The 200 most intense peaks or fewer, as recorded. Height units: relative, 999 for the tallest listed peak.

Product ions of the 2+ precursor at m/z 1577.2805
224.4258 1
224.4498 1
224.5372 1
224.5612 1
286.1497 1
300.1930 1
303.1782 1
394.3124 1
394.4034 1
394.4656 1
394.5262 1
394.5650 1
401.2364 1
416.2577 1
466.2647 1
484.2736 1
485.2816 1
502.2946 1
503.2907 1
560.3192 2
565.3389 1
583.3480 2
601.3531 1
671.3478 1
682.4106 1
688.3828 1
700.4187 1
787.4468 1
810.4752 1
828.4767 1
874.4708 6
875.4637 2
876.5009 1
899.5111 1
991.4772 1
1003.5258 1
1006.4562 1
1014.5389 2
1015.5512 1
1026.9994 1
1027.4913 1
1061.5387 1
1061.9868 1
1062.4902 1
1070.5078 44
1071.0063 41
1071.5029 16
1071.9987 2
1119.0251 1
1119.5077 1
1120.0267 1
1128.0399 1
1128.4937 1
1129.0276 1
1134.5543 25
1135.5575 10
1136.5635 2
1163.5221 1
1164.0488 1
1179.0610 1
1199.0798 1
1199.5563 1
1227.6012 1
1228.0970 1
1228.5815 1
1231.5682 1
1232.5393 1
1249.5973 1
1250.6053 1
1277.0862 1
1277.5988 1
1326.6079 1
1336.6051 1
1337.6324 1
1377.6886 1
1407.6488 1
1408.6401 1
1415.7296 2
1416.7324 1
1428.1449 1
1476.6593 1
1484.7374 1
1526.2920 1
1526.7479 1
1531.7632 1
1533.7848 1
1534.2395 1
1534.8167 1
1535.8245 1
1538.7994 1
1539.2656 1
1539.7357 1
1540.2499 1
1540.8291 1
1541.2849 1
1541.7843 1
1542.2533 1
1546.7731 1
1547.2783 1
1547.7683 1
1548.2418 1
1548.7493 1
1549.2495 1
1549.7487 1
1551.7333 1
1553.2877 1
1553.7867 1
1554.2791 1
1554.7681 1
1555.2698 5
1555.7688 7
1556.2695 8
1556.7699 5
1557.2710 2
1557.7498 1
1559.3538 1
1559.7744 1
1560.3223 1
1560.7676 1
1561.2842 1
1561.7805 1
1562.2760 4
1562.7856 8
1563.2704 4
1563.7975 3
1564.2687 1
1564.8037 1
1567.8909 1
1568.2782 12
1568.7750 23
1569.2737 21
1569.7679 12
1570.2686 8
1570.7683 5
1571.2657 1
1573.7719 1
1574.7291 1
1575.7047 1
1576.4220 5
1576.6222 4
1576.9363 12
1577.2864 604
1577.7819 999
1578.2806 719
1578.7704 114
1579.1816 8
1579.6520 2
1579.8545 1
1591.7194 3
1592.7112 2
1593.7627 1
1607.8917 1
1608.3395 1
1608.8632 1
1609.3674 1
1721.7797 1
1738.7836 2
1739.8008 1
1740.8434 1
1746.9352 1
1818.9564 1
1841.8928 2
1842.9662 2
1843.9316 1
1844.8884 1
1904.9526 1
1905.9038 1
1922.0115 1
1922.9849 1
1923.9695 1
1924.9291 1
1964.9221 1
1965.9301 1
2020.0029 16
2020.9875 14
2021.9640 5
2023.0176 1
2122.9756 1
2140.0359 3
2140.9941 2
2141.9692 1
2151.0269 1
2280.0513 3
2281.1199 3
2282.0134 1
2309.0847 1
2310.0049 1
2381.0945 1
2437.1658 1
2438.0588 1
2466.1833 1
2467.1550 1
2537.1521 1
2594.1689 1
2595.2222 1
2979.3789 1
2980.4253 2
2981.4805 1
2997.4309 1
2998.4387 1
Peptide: SVITTVVGAADSASRFPSASDMESVQGSIQR
Conf.: 99%
Precursor mass error: +1.8 ppm | Explained intensity: 10% | Bonds covered: 27 of 30 | Stretches of unproven order: V2-I3, S14-R15, P17-S18
Marked peaks: y20^2 1070.5078, y20^2 iso1 1071.0063, y10 1134.5543, precursor-H2O^2 iso1 1568.7750, precursor-H2O^2 iso2 1569.2737, b21 2020.0029, y20^2 iso2 1071.5029, precursor-H2O^2 1568.2782, precursor-H2O^2 iso3 1569.7679, y10 iso1 1135.5575, b16 1562.7856, y8 874.4708, y15 1591.7194, b23 2280.0513, y20 2140.0359, b16 iso1 1563.7975, y10 iso2 1136.5635, y20^2 iso3 1071.9987, y16 1738.7836, b15 1415.7296, b11 1014.5389, y15 iso1 1592.7112, y5 560.3192, b6-H2O 583.3480, y16 iso1 1739.8008, b15 iso1 1416.7324, b30 2979.3789, y21^2 1128.0399, y11-NH3 1232.5393, y6 688.3828, y2 303.1782, y21-NH3^2 1119.5077, y13 1407.6488, b6 601.3531, b7 700.4187, y15-NH3 1574.7291, y20-NH3 2122.9756, b5-H2O 484.2736, y18-NH3 1964.9221, y6-NH3 671.3478, y4 503.2907, b9 828.4767, b25 2466.1833, y11 1249.5973, y13 iso1 1408.6401, b16 iso2 1564.8037, b9-H2O 810.4752, b20 1904.9526, y21-H2O^2 1119.0251, y16-NH3 1721.7797, b7-H2O 682.4106, y25^2 iso1 1277.5988, b11 iso1 1015.5512, y22-NH3 2309.0847, y20-NH3^2 1061.9868, y18-NH3 iso1 1965.9301, y9 1003.5258, y11-H2O 1231.5682, y20-NH3^2 iso1 1062.4902, y23^2 1199.0798, y7 787.4468, b22 2151.0269, y19^2 1026.9994, y2-NH3 286.1497, a16 iso1 1535.8245, y12 1336.6051, b10 899.5111, a16 1534.8167, y30^2 1533.7848, b4 401.2364, y3 416.2577, y18^2 991.4772, b5 502.2946, y25^2 1277.0862, y4-H2O 485.2816, y14-H2O 1476.6593, y11 iso1 1250.6053, y22^2 1163.5221, y26^2 1326.6079, b3 300.1930

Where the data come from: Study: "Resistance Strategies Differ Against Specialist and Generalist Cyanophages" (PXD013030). The sample: organism: Synechococcus; treatment: cyanophage infection. Enzyme used for proteolysis: trypsin. Precursors were fragmented using HCD; instrument: Q Exactive.